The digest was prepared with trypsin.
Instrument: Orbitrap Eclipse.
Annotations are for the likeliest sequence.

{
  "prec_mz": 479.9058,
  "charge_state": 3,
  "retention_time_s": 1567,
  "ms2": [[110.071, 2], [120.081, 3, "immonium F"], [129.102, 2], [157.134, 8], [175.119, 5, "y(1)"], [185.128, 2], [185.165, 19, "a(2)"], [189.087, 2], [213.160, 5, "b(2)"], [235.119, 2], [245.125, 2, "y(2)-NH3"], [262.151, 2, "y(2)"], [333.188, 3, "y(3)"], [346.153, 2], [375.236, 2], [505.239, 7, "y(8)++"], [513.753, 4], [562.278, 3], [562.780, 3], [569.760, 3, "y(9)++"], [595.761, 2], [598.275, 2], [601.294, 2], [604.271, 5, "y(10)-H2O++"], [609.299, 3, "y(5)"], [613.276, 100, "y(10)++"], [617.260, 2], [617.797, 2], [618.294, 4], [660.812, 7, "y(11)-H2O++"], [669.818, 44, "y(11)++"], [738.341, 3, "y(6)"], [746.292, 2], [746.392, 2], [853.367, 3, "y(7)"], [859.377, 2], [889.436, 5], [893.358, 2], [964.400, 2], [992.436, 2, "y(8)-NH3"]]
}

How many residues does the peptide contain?
12 residues.

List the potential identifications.
VLSERDEEFASR, firm

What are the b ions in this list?
b2.

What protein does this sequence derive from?
C3H1-type domain-containing protein (TGME49_247450, A0A125YQ84), residues 217 to 228.

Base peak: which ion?
At m/z 613.276 the ion is y(10)++, which denotes the last 10 residues (SERDEEFASR), charge 2+.